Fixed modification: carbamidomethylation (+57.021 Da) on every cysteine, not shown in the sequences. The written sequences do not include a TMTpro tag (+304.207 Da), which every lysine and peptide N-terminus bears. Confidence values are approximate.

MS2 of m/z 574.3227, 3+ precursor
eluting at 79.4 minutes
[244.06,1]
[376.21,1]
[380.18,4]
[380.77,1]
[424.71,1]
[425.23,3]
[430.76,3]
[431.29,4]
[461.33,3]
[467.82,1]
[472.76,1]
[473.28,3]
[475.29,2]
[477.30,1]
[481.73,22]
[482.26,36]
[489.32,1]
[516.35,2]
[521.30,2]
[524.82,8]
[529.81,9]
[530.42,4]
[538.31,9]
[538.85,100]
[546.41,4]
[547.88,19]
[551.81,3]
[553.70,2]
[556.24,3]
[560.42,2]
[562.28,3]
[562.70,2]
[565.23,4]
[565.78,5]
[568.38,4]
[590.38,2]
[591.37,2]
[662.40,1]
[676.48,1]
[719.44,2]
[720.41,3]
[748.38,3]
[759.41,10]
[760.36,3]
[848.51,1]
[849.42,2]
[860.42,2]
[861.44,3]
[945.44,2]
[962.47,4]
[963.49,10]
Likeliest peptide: VETGGLTPTLSWR
Assignment confidence: very likely, 90%
Mods: only the fixed ones; Chemical formula: C71[13C]7H126N18[15N]2O23; Bonds covered: 4 of 12; Source protein: Putative lipoprotein (KY5_3557, A0A291QAS8); Protein's organism: Streptomyces formicae; Measured neutral mass: 1719.946 Da; Residues the ladder does not order: V1-G5, T9-R13
Annotation: y6²⁺ 380.18, y7²⁺ 430.76, b7²⁺ 482.26, b8-H2O²⁺ 521.30, b8²⁺ 530.42, a5 720.41, b5 748.38, y6 759.41, y6 M+1 760.36, y7 860.42, b6 861.44, b7 962.47

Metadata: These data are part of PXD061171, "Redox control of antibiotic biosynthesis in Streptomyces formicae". Source species: Streptomyces formicae. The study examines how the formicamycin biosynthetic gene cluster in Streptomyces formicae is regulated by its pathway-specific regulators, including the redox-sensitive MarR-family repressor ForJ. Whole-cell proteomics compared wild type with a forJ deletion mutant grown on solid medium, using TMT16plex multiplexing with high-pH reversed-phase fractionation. Sample conditions: material: whole-cell biomass; medium: SFM agar; time: 5 days growth. Proteins were proteolysed with trypsin. The spectra come from Orbitrap Eclipse, and fragmentation was by CID. Fragment m/z values are accurate only to about 0.5.